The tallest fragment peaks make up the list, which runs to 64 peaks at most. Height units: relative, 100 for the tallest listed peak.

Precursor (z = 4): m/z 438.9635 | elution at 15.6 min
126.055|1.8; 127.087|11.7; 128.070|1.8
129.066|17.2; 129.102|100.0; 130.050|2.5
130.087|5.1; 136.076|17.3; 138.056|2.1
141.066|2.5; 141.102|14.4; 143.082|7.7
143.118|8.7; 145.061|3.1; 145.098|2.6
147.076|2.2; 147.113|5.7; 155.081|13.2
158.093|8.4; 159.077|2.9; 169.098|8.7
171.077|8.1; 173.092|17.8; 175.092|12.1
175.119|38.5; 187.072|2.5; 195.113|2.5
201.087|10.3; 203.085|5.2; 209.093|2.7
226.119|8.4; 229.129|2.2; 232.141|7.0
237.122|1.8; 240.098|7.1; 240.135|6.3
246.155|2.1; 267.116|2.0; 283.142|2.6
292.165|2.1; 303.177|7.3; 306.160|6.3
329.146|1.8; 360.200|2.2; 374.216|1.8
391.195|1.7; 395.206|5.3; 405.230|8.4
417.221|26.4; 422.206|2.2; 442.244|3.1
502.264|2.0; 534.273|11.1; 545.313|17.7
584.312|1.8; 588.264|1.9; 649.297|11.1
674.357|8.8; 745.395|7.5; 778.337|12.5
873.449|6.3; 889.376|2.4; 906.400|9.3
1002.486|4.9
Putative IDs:
- MAEQYKEQAEKGNAR (high, 99%)
PTMs: none | Error: -0.7 ppm | Intensity explained: 30% | Bonds covered: 10 of 14 | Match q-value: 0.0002 | Species: Homo sapiens | Observed mass: 1751.825 Da | Stretches of unproven order: M1-A2, E3-K6
Ions assigned: 175.12 y1, 417.22 y4, 545.31 y5, 136.08 immonium Y, 175.09 a2, 674.36 y6, 158.09 y1-NH3, 745.40 y7, 873.45 y8, 203.09 b2, 1002.49 y9, 360.20 y3, 229.13 y2-NH3, 246.16 y2, 329.15 int(AEQ)

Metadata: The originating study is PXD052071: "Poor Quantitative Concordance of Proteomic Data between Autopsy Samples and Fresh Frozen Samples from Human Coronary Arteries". The sample derives from Homo sapiens. enzyme=trypsin. The mass spectrometer used was Q Exactive HF, with HCD as the fragmentation method.